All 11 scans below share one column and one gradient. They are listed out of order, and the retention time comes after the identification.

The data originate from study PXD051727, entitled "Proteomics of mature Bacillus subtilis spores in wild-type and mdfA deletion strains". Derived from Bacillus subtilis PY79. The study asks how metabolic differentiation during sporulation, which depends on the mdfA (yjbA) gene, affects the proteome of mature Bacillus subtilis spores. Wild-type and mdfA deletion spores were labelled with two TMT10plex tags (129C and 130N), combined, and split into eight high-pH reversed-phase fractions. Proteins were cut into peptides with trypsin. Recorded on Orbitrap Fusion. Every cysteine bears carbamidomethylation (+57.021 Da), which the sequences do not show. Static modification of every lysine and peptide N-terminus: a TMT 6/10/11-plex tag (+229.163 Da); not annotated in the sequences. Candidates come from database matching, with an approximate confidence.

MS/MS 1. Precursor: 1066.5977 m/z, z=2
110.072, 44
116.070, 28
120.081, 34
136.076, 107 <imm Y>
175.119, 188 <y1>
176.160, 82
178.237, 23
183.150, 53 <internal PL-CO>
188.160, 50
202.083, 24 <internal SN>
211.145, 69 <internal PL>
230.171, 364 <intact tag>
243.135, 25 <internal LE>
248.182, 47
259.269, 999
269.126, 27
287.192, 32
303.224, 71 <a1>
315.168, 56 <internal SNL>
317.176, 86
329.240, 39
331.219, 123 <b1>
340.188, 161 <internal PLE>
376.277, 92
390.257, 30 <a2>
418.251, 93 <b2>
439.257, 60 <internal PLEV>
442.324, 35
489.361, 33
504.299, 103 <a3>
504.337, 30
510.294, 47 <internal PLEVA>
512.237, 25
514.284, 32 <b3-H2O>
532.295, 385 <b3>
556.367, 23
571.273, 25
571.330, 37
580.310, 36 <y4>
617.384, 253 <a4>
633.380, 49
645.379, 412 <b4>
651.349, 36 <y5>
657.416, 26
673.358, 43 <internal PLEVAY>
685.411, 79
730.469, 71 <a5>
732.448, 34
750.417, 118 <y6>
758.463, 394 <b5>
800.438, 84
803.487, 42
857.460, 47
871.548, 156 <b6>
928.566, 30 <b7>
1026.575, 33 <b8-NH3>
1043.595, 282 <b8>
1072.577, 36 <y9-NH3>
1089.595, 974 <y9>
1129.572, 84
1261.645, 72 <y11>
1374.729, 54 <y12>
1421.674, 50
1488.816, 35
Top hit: TSNLLIGDPLEVAYLER
Match confidence: very strong
Alternative assignments: none in contention
Recorded at 94.4 min

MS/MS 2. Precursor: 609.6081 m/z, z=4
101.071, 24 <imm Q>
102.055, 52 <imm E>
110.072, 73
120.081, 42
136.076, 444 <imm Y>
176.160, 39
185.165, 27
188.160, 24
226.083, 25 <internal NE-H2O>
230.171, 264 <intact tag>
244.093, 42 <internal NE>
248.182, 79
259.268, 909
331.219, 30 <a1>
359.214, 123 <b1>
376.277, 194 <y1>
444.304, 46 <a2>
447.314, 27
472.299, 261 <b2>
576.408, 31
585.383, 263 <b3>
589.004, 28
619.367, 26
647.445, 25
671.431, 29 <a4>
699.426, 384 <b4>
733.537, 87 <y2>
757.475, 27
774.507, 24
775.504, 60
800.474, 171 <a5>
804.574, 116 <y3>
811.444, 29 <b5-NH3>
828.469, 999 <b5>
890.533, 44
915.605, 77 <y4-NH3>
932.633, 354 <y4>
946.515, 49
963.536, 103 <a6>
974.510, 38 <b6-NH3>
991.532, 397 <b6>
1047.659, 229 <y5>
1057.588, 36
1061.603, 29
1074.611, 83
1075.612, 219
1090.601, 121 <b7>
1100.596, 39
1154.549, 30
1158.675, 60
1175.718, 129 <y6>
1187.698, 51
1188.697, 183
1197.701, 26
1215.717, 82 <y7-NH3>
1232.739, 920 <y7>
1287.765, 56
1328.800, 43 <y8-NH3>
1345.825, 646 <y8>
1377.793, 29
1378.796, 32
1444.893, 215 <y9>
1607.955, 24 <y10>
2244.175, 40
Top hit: EILNEYVIGQDQAKK
Match confidence: very strong
Alternative assignments: none in contention
Recorded at 62.4 min

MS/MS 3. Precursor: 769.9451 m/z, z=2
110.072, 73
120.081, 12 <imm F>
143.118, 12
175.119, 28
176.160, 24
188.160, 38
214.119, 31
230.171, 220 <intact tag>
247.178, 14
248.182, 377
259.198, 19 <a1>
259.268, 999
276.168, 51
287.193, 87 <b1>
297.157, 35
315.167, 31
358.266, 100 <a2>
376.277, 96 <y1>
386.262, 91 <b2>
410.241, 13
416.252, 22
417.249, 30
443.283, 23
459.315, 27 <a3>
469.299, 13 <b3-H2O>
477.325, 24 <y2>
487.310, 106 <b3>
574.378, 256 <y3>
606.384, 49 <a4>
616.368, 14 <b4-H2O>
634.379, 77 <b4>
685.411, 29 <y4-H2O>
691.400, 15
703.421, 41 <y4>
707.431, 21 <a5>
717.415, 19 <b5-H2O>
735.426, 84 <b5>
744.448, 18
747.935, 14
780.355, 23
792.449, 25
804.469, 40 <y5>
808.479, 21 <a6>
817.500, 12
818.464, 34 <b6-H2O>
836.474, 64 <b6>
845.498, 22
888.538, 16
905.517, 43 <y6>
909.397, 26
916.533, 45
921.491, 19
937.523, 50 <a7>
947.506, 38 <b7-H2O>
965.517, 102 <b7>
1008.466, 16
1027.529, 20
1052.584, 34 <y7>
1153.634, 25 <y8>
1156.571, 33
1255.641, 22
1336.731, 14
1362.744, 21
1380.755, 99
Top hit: GVTFTTEPTK
Match confidence: very strong
Alternative assignments: none in contention
Recorded at 46.4 min

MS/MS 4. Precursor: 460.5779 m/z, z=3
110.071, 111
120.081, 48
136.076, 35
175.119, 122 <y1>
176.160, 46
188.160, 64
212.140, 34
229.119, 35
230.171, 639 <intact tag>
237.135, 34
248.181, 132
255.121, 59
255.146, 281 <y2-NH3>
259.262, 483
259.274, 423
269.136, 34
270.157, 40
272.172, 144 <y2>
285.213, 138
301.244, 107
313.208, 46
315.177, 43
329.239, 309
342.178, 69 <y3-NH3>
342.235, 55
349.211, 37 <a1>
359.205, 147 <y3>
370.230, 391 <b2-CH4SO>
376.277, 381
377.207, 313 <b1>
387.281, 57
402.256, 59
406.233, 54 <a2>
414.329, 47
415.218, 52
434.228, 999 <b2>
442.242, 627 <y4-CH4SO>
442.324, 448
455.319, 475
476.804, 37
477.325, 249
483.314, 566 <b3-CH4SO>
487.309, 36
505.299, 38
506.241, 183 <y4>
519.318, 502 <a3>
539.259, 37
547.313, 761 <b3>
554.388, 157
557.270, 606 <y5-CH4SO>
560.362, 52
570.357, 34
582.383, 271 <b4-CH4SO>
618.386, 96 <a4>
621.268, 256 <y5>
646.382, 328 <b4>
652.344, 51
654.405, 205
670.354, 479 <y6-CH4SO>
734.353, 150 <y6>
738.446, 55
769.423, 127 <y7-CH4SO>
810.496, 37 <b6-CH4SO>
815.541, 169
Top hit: M[Oxidation]GLVLDM[Oxidation]SPR
Match confidence: very strong
Alternative assignments: none in contention
Recorded at 41.2 min

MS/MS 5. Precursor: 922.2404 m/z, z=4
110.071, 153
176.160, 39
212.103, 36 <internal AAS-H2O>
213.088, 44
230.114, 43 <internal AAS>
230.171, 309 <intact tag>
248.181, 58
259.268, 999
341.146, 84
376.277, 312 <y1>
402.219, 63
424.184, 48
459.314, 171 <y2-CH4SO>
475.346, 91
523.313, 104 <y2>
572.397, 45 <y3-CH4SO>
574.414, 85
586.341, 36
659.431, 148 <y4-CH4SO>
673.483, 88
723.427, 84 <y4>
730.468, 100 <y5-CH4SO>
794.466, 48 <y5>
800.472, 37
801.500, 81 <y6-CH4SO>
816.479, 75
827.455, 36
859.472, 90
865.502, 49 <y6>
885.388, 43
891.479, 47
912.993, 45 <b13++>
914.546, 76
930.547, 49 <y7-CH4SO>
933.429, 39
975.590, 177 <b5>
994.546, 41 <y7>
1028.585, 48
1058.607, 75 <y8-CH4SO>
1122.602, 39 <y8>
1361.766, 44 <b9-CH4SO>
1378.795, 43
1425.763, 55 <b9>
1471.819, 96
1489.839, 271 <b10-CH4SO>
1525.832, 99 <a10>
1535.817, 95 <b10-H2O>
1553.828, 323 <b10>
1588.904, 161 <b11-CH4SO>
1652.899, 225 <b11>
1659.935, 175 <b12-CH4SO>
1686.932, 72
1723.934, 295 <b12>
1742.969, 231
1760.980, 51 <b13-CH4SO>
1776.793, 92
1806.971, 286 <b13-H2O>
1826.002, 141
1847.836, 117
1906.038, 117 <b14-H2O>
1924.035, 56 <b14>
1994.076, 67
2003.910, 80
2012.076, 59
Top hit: SSVKDTM[Oxidation]TTQVATVSPNQTIQEAASLM[Oxidation]K
Match confidence: strong
Alternative assignments: none in contention
Recorded at 66.0 min

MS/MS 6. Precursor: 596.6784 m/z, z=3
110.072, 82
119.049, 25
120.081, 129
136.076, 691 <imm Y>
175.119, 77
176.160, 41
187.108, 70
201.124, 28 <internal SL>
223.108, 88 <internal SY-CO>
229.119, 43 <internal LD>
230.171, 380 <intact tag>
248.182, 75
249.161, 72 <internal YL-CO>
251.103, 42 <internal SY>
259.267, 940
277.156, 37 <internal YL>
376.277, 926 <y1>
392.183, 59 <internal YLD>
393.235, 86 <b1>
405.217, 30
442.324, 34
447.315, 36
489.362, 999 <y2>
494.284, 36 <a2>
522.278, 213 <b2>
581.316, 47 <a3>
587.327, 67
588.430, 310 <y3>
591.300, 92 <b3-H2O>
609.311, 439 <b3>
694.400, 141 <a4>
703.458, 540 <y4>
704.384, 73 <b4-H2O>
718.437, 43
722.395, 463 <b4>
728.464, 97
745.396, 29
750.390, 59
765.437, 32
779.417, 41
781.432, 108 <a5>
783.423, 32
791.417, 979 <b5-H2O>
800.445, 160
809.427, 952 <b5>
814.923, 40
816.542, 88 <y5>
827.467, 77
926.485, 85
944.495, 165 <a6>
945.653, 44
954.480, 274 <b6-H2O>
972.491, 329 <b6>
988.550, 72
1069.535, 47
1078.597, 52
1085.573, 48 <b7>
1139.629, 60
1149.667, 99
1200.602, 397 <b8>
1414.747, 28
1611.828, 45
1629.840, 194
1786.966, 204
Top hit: YESLSYLDVLK
Match confidence: very strong
Alternative assignments: none in contention
Recorded at 86.7 min

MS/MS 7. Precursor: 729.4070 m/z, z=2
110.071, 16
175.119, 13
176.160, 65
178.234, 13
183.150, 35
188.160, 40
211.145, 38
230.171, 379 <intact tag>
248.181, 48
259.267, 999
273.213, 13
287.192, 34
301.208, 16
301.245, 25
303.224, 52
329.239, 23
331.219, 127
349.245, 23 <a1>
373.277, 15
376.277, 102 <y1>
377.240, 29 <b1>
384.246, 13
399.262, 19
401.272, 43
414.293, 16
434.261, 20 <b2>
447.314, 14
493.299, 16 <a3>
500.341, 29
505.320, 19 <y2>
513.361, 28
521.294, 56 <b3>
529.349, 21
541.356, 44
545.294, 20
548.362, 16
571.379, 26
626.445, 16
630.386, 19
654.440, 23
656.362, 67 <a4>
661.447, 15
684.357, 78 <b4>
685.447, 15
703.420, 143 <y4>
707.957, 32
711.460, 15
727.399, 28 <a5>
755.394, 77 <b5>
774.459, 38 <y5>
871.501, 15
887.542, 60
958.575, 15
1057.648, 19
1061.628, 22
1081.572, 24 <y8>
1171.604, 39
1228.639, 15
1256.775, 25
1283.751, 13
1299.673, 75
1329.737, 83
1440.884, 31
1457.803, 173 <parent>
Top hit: FGSYAPTEK
Match confidence: very strong
Alternative assignments: none in contention
Recorded at 46.1 min

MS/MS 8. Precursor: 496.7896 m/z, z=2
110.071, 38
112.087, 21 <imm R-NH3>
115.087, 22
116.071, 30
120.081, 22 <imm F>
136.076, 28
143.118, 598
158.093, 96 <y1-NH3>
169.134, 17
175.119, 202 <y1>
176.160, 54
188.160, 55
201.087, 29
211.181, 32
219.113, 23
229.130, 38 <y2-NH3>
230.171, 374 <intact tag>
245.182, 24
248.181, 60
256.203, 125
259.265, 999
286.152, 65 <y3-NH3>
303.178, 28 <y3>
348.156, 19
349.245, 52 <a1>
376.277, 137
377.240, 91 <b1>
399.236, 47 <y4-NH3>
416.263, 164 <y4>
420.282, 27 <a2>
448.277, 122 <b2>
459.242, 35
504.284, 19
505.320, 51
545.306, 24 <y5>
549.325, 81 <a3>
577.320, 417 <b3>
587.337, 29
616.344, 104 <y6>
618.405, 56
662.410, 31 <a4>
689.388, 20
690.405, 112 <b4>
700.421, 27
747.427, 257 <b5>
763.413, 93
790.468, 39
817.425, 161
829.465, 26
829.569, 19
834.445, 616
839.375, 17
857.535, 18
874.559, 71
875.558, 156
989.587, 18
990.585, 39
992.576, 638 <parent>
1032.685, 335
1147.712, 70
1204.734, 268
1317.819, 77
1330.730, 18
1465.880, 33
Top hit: FAELGAR
Match confidence: very strong
Alternative assignments: none in contention
Recorded at 41.6 min

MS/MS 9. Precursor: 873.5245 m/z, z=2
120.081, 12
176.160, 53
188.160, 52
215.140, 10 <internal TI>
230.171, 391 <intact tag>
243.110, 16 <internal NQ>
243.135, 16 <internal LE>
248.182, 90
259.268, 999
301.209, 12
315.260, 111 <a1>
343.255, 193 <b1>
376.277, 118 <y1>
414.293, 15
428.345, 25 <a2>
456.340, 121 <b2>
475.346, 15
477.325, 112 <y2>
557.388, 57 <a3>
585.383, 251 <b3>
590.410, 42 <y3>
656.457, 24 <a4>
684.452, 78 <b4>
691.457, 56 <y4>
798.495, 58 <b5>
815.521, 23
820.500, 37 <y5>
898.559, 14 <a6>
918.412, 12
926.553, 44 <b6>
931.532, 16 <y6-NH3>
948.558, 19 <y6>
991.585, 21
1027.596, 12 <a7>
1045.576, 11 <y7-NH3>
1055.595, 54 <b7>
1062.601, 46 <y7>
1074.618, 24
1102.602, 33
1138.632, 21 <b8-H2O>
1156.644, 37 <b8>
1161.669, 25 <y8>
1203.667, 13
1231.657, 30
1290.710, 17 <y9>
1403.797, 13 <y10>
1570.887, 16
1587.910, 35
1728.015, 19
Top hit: LLEVNQETITK
Match confidence: very strong
Alternative assignments: none in contention
Recorded at 63.4 min

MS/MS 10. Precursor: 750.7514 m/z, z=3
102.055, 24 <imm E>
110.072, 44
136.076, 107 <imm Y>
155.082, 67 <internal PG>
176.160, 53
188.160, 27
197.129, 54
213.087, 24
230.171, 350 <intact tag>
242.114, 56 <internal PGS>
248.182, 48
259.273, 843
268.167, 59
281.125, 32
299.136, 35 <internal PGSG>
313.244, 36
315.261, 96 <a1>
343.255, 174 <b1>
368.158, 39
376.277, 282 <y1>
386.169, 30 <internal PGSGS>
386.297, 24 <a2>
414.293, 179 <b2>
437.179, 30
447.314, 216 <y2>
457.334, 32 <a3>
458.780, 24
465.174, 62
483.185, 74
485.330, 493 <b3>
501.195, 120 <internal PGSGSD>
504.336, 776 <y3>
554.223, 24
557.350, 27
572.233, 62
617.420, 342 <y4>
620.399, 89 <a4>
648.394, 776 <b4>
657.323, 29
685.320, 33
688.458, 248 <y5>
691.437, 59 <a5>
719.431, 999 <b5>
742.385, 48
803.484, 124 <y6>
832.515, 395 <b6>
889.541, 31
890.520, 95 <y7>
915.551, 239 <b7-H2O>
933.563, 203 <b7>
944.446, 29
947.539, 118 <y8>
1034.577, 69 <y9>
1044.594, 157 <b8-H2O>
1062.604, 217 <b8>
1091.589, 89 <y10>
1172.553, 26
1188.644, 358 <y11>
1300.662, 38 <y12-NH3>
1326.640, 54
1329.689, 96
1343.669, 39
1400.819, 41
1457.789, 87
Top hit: IAAYALTEPGSGSDALGAK
Match confidence: very strong
Alternative assignments: none in contention
Recorded at 69.6 min

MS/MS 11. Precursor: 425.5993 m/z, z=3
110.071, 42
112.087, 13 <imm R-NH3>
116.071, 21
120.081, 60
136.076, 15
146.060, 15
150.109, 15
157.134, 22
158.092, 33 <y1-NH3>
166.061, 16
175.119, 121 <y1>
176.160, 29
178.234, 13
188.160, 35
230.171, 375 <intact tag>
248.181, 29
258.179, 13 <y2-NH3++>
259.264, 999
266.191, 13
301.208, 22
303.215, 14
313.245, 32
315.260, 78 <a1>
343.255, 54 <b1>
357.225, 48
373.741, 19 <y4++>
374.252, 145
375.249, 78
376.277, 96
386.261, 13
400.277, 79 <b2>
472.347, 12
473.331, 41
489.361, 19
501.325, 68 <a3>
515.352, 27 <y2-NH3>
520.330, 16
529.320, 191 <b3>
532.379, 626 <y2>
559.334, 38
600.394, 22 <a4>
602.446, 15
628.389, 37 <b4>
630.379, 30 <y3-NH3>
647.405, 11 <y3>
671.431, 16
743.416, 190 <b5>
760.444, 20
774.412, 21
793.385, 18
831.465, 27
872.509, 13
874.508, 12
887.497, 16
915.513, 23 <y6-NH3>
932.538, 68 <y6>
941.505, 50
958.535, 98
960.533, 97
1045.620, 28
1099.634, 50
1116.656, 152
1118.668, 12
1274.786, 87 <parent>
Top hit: IGEVDKR
Match confidence: very strong
Alternative assignments: none in contention
Recorded at 29.5 min